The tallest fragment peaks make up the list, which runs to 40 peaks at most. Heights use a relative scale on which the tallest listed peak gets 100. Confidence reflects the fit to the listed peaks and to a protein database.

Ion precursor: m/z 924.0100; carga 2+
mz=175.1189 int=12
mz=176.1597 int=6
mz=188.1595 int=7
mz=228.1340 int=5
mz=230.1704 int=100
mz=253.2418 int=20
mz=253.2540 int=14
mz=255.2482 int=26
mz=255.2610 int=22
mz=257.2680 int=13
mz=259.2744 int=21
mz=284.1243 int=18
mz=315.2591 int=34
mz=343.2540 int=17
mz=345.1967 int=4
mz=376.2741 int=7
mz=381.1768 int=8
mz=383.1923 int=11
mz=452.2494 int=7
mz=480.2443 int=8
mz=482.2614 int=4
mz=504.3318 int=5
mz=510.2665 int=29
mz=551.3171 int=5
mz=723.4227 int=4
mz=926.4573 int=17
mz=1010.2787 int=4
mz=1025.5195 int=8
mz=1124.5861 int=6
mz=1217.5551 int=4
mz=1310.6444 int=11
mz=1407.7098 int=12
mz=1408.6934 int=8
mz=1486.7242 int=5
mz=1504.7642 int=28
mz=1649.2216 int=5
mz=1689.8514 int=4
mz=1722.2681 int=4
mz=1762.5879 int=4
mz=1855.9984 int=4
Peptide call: [TMT6plex]-LPPGEVVSLTDYATR (0.99)
PTMs: a TMT 6/10/11-plex tag on the N-terminus
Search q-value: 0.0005
Measured neutral mass: 1846.005 Da
Order taken from the database: P3-E5, S8-D11, Y12-T14
Annotated peaks: 175.1189 = y1; 230.1704 = whole tag; 284.1243 = PGE internal; 315.2591 = a1; 343.2540 = b1; 381.1768 = PPGE internal; 383.1923 = PGEV internal; 480.2443 = PPGEV internal; 482.2614 = PGEVV internal; 510.2665 = y4; 723.4227 = b5; 926.4573 = y8; 1025.5195 = y9; 1124.5861 = y10; 1407.7098 = y13; 1504.7642 = y14

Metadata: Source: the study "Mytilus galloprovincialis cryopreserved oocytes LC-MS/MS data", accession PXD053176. Sample species: Mytilus galloprovincialis. Experimental condition: material: oocytes; multiplexed conditions: seawater control, DMSO 1.5 M, ethylene glycol 1.5 M, each cryoprotectant with flash freezing or monitored slow freezing; fraction: 4. Digestion of the proteins employed trypsin. Measurements were performed with LTQ Orbitrap Elite as the instrument.